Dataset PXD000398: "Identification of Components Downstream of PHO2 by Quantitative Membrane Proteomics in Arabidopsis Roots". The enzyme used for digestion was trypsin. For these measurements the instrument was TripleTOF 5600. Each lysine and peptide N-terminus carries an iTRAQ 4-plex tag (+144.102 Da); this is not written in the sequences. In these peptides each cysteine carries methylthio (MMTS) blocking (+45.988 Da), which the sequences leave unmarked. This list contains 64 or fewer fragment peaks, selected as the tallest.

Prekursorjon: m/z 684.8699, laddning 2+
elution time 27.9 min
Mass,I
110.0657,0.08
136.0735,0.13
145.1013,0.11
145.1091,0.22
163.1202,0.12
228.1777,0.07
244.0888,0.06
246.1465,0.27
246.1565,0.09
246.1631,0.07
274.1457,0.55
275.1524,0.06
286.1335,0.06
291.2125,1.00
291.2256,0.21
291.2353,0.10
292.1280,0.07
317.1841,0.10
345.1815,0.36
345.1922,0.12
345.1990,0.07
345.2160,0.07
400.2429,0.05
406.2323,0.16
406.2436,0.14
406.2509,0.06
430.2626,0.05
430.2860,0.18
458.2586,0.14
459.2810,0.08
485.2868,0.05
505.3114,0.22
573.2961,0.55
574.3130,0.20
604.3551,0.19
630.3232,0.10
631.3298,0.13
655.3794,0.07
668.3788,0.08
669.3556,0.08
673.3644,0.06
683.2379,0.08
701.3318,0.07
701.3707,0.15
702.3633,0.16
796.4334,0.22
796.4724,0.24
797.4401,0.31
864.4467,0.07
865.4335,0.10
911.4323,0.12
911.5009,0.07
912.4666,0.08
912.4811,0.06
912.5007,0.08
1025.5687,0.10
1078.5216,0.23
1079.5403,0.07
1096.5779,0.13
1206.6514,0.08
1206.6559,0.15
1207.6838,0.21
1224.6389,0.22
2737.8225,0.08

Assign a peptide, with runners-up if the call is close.
1. EAIDGAYVDK [very strong, 99%]

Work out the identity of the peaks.
291.2125,y1
573.2961,b4
1078.5216,b9
796.4334,y6
505.3114,y3
145.1091,whole tag
430.2860,a3
701.3707,b6
406.2436,y2
136.0735,imm. Y
345.1922,b2
630.3232,b5
246.1565,a1
668.3788,y4
292.1280,GAY internal
673.3644,a6

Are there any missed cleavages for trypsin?
Missed sites: 0.

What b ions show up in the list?
b2, b4, b5, b6 and b9.

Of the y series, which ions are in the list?
y1, y2, y3, y4 and y6.

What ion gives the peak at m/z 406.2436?
m/z 406.2436 is labelled y2, which refers to the last 2 residues (DK), charge 1+.